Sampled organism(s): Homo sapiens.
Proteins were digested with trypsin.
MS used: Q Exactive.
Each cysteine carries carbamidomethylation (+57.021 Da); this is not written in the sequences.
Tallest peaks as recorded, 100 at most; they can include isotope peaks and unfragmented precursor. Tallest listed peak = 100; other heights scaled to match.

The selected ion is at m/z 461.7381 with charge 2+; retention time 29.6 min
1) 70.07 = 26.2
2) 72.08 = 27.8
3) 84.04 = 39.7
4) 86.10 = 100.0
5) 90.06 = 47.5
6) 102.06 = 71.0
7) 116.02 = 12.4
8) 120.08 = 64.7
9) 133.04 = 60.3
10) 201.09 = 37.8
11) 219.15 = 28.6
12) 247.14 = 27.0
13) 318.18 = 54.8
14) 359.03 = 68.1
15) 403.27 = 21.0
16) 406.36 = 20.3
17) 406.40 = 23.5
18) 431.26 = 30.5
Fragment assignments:
90.06: y1 +A
247.14: b2 +FV
318.18: b3 +A
431.26: b4 +L
201.09: y2-H2O
219.15: a2
403.27: a4
72.08: imm(V)
84.04: imm(E-H2O)
86.10: imm(L/I)
102.06: imm(E)
120.08: imm(F)
133.04: imm(C(cam))
Possible peptides:
#1 FVALICEA [98%]
Modifications: only the fixed ones
Molecular formula: C42H67N9O12S
Monoisotopic mass: 921.4630 Da
Share of listed intensity explained: 80%
Backbone bonds with an ion: 4 of 7
Protein match: Coronin-1A (CORO1A, P31146)
Position in protein: 46-53
Protein's organism: Homo sapiens
Specificity: one end was not made by the enzyme